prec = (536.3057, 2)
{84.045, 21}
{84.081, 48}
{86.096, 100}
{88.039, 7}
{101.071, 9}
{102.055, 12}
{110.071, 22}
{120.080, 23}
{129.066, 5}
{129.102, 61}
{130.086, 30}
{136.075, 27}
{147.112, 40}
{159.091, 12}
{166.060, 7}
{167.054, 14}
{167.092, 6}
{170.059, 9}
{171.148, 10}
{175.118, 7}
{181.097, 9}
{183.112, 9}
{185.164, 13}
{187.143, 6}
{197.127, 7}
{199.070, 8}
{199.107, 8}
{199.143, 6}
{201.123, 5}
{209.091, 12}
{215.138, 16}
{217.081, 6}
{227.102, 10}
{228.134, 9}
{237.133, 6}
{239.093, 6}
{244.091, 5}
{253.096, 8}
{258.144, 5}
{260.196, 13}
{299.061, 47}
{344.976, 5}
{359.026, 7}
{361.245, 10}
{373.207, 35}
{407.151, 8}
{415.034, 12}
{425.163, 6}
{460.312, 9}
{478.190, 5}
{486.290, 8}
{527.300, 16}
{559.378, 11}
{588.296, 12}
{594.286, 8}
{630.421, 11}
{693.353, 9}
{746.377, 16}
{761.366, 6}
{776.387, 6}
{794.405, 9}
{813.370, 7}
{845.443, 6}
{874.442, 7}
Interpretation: QPDTAVVTLK (prob. 99%)
Mods: none; Elemental formula: C47H82N12O16; Calculated mass: 1070.5972 Da; Share of listed intensity explained: 47%; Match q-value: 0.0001; Protein: IolG (MEDL_37342, A0A8S3SU72); Stretches of unproven order: Q1-T4
Identified fragments:
{84.045, 21} immonium Q-NH3
{84.081, 48} immonium K-NH3
{86.096, 100} immonium L/I
{88.039, 7} immonium D
{101.071, 9} a1
{102.055, 12} unknown
{110.071, 22} unknown
{120.080, 23} unknown
{129.066, 5} unknown
{129.102, 61} y1-H2O
{130.086, 30} y1-NH3
{136.075, 27} unknown
{147.112, 40} y1
{159.091, 12} unknown
{166.060, 7} unknown
{167.054, 14} unknown
{167.092, 6} unknown
{170.059, 9} unknown
{171.148, 10} unknown
{175.118, 7} unknown
{181.097, 9} unknown
{183.112, 9} unknown
{185.164, 13} unknown
{187.143, 6} unknown
{197.127, 7} unknown
{199.070, 8} unknown
{199.107, 8} unknown
{199.143, 6} unknown
{201.123, 5} unknown
{209.091, 12} b2-NH3
{215.138, 16} unknown
{217.081, 6} unknown
{227.102, 10} unknown
{228.134, 9} unknown
{237.133, 6} unknown
{239.093, 6} unknown
{244.091, 5} unknown
{253.096, 8} unknown
{258.144, 5} unknown
{260.196, 13} y2
{299.061, 47} unknown
{344.976, 5} unknown
{359.026, 7} unknown
{361.245, 10} y3
{373.207, 35} unknown
{407.151, 8} unknown
{415.034, 12} unknown
{425.163, 6} b4-NH3
{460.312, 9} y4
{478.190, 5} unknown
{486.290, 8} unknown
{527.300, 16} prec-H2O^2+
{559.378, 11} y5
{588.296, 12} unknown
{594.286, 8} b6-H2O
{630.421, 11} y6
{693.353, 9} b7-H2O
{746.377, 16} unknown
{761.366, 6} unknown
{776.387, 6} unknown
{794.405, 9} b8-H2O
{813.370, 7} unknown
{845.443, 6} unknown
{874.442, 7} unknown

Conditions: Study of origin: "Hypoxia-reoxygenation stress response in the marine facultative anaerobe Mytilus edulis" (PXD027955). Taxonomy: Mytilus edulis. The sample: material: digestive gland mitochondria; extract: phosphoprotein enrichment; treatment: normoxic control. The digestion used trypsin. The peptides were measured on Q Exactive.